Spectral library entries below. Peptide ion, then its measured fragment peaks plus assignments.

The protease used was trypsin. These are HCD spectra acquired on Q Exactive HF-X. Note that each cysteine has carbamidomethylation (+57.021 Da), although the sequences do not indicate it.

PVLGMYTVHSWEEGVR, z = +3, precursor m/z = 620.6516
104.055	6	imm(M)
110.073	15	imm(H)
136.078	7	imm(Y)
158.095	1	y1-NH3
169.136	100	a2
171.115	1	internal-LG
175.121	7	y1
185.167	3	internal-VL-CO
189.072	1	internal-GM
197.131	54	b2
213.163	1	internal-VL
225.101	2	internal-HS
237.139	1	internal-VH
247.111	2	internal-YT-H2O
257.135	2	?
265.122	2	internal-YT
267.120	1	?
270.185	3	internal-VLG
302.157	5	internal-LGM
310.217	6	b3
331.213	8	y3
352.137	2	internal-GMY
367.239	3	b4
378.153	1	?
385.196	2	?
435.175	4	?
437.229	2	?
453.186	3	internal-GMYT
460.257	6	y4
465.223	1	internal-LGMY
484.265	2	?
491.235	4	y8-H2O++
498.281	1	b5
500.242	12	y8++
534.242	3	?
548.261	3	?
549.777	2	y9++
566.272	1	?
589.301	5	y5
591.298	1	y10-H2O++
600.302	4	y10++
647.330	3	?
661.333	2	?
672.830	1	y11-H2O++
681.834	7	y11++
689.316	2	?
744.385	1	b7-H2O
747.355	4	y12++
766.861	2	y13-H2O++
774.407	1	?
775.385	9	y6
775.866	13	y13++
776.371	16	y13++ iso1
802.401	3	?
823.405	4	y14-H2O++
832.410	24	y14++
844.411	1	y7-H2O
862.417	23	y7
881.944	5	y15++
981.465	2	y8-H2O
999.477	24	y8
1098.547	7	y9
1199.596	6	y10
1362.661	2	y11
Confidence: 99%